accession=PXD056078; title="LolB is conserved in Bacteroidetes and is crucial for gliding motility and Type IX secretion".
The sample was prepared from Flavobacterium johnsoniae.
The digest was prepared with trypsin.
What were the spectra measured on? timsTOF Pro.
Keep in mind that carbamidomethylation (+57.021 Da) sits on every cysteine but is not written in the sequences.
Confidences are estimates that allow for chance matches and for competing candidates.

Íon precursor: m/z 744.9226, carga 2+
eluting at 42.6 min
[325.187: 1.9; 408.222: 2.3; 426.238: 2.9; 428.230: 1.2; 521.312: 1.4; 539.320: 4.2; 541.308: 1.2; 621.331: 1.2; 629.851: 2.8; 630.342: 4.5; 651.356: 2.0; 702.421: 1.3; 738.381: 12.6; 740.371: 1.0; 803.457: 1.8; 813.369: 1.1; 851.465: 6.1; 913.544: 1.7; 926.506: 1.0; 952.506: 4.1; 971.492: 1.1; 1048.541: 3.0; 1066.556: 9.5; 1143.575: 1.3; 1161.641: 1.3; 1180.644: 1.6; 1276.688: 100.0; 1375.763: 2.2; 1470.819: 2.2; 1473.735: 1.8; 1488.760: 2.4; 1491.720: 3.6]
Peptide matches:
* LVPLNTISFTNAAK (prob. 0.99)
Theoretical neutral mass: 1487.8348 Da | Mass error: -2.8 ppm | Intensity explained: 84% | From protein: Hypothetical lipoprotein (Fjoh_3948, A5FCW7) | Measured neutral mass: 1487.831 Da
What each peak is: 325.187 [int(PLN)], 426.238 [y8²⁺], 539.320 [int(PLNTI)], 629.851 [y12-H2O²⁺], 630.342 [y12-NH3²⁺], 651.356 [y6], 738.381 [y7], 851.465 [y8], 952.506 [y9], 1048.541 [y10-H2O], 1066.556 [y10], 1161.641 [y11-H2O], 1276.688 [y12], 1375.763 [y13]